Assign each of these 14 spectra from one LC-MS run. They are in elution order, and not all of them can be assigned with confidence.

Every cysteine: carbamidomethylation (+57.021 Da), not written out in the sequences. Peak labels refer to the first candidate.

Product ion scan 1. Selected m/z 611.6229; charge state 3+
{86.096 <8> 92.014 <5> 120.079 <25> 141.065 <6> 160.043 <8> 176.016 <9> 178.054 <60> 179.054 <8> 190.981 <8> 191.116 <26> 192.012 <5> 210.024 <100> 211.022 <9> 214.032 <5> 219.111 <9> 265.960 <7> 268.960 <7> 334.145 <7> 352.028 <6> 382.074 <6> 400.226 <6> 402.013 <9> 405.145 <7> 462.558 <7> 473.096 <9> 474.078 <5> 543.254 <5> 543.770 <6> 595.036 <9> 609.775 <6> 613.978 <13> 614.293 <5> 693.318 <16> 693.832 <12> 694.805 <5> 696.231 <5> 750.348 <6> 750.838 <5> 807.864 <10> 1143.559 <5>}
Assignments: y4 = 400.226, y10(2+) = 543.770, y13(2+) +PAM = 693.318, y14(2+) +N = 750.348, y15(2+) +D = 807.864, b2 +AF = 219.111, b3 +D = 334.145, a2 = 191.116, Imm-F = 120.079
Top candidate: AFDNPAMDKEAQDGAPR [90%]
Modified residues: none | Precursor neutral mass: 1831.847 Da

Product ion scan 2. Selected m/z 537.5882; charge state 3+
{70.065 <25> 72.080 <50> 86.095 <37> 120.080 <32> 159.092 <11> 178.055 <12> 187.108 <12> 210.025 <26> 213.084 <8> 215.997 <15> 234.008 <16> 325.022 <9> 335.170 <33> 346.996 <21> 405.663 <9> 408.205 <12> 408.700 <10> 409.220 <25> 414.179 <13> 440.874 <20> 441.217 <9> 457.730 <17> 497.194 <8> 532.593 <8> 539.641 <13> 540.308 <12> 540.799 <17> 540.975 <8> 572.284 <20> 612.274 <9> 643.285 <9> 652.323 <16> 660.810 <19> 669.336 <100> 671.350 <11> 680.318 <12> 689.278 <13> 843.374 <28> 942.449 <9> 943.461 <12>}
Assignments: y3 +AYR = 409.220, y4 +Y = 572.284, y5 +P = 669.336, y5(2+) = 335.170, b5 = 680.318, b6 +Y = 843.374, b7 +V = 942.449, y7-NH3(2+) = 457.730, a5 = 652.323, Imm-P = 70.065, Imm-V = 72.080, Imm-L/I = 86.095, Imm-W = 159.092
Top candidate: WIDHQYVPYAYR [90%]
Modified residues: none | Precursor neutral mass: 1609.743 Da

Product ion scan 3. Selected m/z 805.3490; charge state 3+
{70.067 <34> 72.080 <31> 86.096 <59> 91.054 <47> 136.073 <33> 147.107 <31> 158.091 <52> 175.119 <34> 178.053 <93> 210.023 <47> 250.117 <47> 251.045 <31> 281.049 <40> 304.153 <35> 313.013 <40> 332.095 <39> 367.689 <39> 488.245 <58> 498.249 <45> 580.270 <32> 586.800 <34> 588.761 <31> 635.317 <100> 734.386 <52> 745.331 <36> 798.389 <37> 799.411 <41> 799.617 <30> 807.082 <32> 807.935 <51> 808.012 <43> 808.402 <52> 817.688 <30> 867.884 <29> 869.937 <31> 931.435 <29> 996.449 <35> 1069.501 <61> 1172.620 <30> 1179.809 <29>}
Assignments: y1 +R = 175.119, y4 +SPE = 488.245, y5 +F = 635.317, y6 +V = 734.386, y6(2+) = 367.689, y15(2+) = 931.435, y1-NH3 = 158.091, a2 = 250.117, Imm-P = 70.067, Imm-V = 72.080, Imm-L/I = 86.096, Imm-Y = 136.073
Top candidate: NYFQCNGYKDYNLVFSPER [90%]
Modified residues: only the fixed ones | Precursor neutral mass: 2413.025 Da

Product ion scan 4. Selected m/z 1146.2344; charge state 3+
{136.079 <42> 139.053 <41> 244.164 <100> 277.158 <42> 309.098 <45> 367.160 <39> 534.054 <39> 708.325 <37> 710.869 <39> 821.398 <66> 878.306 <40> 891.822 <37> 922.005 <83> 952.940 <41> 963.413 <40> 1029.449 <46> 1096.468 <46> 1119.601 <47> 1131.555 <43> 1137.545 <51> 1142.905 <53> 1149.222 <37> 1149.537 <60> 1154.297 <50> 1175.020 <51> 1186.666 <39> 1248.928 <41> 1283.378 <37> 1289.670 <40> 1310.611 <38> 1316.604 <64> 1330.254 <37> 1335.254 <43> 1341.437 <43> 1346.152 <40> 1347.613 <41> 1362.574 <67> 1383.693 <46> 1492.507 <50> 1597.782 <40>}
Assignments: y2 +PK = 244.164, b19(2+) = 952.940
Top candidate: ATANSQVMGSANSTLRAEDIYAAQSLQEATLPK [60%]; else none of these [40%]
Precursor neutral mass: 3435.681 Da

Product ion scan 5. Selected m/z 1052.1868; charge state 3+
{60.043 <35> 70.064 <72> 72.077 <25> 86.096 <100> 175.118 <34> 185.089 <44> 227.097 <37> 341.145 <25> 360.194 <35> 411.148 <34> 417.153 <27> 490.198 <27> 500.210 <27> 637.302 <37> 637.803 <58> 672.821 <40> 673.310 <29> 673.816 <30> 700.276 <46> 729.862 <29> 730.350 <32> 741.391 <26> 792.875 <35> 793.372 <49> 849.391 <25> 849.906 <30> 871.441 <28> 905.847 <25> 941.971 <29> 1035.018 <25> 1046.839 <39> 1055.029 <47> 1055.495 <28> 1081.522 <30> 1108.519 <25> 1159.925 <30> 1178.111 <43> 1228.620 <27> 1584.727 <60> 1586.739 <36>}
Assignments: y15 = 1584.727, y15(2+) = 792.875, b2 +SP = 185.089, b7 = 700.276, y6-H2O(2+) = 360.194, a1 = 60.043, Imm-P = 70.064, Imm-L/I = 86.096, y15(2+) iso1 = 793.372
Top candidate: SPEEGAETPVYLALLPSDAEGPHGQFVTDK [35%]; else SPEEGAETPVYLALLPSDAEGPHGQFVSEK [25%]; else none of these [40%]
More than one peptide fits the precursor and some of the fragments.
Precursor neutral mass: 3153.539 Da

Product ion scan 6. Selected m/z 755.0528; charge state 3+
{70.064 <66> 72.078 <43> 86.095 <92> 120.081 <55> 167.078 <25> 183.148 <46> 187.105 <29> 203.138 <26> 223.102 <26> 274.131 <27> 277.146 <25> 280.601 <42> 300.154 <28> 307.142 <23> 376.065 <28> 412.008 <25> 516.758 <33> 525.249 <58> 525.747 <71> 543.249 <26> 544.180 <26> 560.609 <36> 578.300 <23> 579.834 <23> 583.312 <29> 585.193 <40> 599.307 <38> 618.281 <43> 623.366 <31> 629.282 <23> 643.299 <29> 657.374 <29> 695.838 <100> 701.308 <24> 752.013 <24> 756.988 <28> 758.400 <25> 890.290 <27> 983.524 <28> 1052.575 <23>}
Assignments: y9(2+) = 525.249, y12(2+) +PPF = 695.838, b3 +LDA = 300.154, b6 +PII = 623.366, Imm-P = 70.064, Imm-L/I = 86.095, Imm-F = 120.081, y9(2+) iso1 = 525.747
Top candidate: LDAPIISYPPFPGNESNYLR [60%]; else none of these [40%]
Precursor neutral mass: 2262.137 Da

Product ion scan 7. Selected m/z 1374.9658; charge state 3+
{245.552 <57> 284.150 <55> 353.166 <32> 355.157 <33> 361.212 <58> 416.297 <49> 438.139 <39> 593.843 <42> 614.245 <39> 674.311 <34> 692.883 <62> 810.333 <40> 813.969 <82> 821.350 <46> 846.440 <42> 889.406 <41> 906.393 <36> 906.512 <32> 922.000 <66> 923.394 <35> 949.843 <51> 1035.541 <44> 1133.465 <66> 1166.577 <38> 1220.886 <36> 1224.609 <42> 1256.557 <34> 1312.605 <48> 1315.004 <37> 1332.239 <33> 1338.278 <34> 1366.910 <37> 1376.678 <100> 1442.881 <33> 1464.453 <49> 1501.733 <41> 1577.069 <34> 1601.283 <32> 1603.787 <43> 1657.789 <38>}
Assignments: y3 +KLR = 416.297, y12(2+) = 692.883, b7 = 810.333, b8-NH3 = 906.393
Top candidate: STIYCNAIAQGGQDQWDFAWGQLQQAQLVNEADKLR [60%]; else none of these [40%]
Precursor neutral mass: 4121.876 Da

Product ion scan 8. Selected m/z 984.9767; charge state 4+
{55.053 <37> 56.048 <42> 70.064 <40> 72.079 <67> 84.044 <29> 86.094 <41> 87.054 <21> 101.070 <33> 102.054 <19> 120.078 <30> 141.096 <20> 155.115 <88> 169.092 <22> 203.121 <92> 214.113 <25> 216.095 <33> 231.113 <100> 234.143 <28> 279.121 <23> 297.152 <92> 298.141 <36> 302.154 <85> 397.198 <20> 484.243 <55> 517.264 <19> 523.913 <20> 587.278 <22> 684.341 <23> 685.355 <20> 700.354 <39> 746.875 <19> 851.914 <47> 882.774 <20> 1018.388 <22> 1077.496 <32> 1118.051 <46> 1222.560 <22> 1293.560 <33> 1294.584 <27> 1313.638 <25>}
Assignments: y2 +SK = 234.143, y4 +SY = 484.243, y9 = 1077.496, y11 +SE = 1293.560, y15(2+) = 851.914, b2 +VM = 231.113, b3 +A = 302.154, b6 +VDA = 587.278, b22(2+) = 1118.051, b26-H2O(2+) = 1313.638, a2 = 203.121, internal-PAE = 298.141, Imm-P = 70.064, Imm-V = 72.079, Imm-E-H2O = 84.044, Imm-L/I = 86.094, Imm-N = 87.054, Imm-Q = 101.070, Imm-E = 102.054, Imm-F = 120.078
Top candidate: VMAVDALASSHPLTTPAEEVNTPAQISEMFDSISYSK [60%]; else none of these [40%]
Precursor neutral mass: 3935.878 Da

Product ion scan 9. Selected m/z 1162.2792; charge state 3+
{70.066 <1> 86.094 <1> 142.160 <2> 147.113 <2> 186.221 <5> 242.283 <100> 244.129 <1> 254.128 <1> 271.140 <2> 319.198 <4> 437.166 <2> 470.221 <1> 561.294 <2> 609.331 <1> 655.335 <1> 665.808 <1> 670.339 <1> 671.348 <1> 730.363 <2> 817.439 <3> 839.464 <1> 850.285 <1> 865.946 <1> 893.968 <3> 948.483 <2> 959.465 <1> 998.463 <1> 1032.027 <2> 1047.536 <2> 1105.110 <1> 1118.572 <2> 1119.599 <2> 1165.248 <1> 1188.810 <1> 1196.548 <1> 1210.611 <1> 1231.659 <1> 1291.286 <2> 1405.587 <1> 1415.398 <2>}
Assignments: y1 +K = 147.113, y3 +TA = 319.198, y8 = 817.439, y9 +M = 948.483, y10 +V = 1047.536, y11 +A = 1118.572, y12 +L = 1231.659, y18(2+) = 893.968, y20(2+) +FE = 1032.027, b13(2+) = 655.335, b24-H2O(2+) = 1210.611, Imm-P = 70.066, Imm-L/I = 86.094
Top candidate: STSTVPSHQATVLLFEPSNGSLLAVMDGNVITAK [90%]
Modified residues: none | Precursor neutral mass: 3483.816 Da

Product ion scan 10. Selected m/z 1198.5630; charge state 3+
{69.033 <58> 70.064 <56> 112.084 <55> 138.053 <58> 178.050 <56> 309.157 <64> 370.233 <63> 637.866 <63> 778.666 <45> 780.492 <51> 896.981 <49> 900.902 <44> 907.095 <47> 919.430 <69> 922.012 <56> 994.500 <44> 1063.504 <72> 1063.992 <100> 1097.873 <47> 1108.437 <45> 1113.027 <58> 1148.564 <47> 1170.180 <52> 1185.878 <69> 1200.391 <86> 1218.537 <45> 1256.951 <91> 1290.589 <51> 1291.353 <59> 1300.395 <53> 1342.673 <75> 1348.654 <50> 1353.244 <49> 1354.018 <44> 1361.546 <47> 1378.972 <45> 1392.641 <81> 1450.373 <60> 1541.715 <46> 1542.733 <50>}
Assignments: y15(2+) = 900.902, y18(2+) +PLD = 1063.504, y19(2+) +V = 1113.027, y27(2+) = 1541.715, Imm-P = 70.064
Top candidate: VANLNGELGDSWIVPLDNLTKDDLEEEEDTHL [60%]; else none of these [40%]
Precursor neutral mass: 3592.667 Da

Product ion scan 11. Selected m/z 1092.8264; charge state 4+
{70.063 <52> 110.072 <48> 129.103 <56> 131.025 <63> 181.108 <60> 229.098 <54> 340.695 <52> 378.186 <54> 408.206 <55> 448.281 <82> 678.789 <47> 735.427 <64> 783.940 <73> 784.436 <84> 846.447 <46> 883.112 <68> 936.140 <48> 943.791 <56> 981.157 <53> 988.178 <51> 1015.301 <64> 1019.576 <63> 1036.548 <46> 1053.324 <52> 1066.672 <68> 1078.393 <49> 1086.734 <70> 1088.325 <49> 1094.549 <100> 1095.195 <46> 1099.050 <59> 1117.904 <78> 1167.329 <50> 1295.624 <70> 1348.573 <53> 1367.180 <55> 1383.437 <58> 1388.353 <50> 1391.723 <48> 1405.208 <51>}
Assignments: y4 = 448.281, y7 +STV = 735.427, y10 +ANV = 1019.576, b14(2+) = 783.940, b25(2+) = 1367.180, y1-H2O = 129.103, prec-H2O(4+) = 1088.325, Imm-P = 70.063, Imm-H = 110.072, b14(2+) iso1 = 784.436
Top candidate: LLSHCLLVTLAAHHPDDFNPSVHASLDKFLANVSTVLTSK [60%]; else none of these [40%]
Precursor neutral mass: 4367.276 Da

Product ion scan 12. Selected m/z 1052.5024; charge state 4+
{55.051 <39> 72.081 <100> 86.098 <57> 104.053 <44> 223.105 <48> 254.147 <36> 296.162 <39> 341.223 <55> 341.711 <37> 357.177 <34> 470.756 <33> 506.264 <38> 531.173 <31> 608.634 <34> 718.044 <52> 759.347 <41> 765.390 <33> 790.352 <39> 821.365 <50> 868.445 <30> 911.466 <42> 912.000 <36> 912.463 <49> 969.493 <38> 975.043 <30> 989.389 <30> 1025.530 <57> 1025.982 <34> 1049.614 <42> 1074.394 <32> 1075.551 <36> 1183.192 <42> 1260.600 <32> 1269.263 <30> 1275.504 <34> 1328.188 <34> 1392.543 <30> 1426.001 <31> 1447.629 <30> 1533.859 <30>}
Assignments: y4 = 506.264, y16(2+) = 911.466, y18(2+) +LD = 1025.530, b3-H2O = 254.147, Imm-V = 72.081, Imm-L/I = 86.098, Imm-M = 104.053
Top candidate: LGTITPDGADVYSYDEDDMVLDPNLAEHLSHFGIDMLK [60%]; else none of these [40%]
Precursor neutral mass: 4205.980 Da

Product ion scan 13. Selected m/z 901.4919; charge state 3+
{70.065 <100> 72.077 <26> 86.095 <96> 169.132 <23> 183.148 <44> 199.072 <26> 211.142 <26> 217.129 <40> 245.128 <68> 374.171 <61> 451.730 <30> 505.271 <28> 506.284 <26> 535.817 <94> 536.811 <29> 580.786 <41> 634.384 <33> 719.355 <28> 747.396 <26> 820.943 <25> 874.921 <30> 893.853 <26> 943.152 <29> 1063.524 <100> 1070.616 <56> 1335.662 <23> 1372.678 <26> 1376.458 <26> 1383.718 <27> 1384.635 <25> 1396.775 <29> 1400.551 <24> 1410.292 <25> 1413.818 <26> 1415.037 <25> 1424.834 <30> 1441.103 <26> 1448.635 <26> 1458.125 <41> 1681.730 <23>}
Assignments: y5 = 505.271, y7 +EI = 747.396, y10 +PII = 1070.616, y10(2+) = 535.817, b9 = 1063.524, b10(2+) +P = 580.786, Imm-P = 70.065, Imm-L/I = 86.095
Top candidate: YGIRDDMVLPFEPVPIIEIPGFGK [60%]; else none of these [40%]
Precursor neutral mass: 2701.454 Da

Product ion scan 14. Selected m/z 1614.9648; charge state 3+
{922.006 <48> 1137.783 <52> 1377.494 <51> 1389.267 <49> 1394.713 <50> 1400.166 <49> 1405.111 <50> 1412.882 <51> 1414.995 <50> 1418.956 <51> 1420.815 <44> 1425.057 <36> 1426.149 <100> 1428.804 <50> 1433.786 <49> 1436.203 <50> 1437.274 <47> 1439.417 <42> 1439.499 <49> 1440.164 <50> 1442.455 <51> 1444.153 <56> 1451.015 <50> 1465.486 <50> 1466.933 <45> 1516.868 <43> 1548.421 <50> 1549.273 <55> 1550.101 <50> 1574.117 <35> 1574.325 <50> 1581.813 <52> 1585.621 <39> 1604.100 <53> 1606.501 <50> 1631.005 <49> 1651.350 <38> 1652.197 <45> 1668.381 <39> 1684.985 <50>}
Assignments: y25(2+) = 1604.100, b26(2+) = 1550.101
Top candidate: YYMSDDISRDSDGMDEQCRWCAEGGNLICCDFCHNAFCK [60%]; else PSNWRWLSTAVGAGVALLLLLLLVGLPLALPGLLLWLLLQAWRR [10%]; else none of these [30%]
More than one peptide fits the precursor and some of the fragments.
Precursor neutral mass: 4841.873 Da

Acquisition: Sample origin: Sus scrofa domesticus. Sample details: strain: Large White x Landrace crossbred sows; time: day 6 after onset of estrus or insemination; method: Agilent 6550 Q-TOF, reversed-phase C18, positive ESI, auto MS/MS. Enzyme: trypsin. Method used for fragmentation: CID.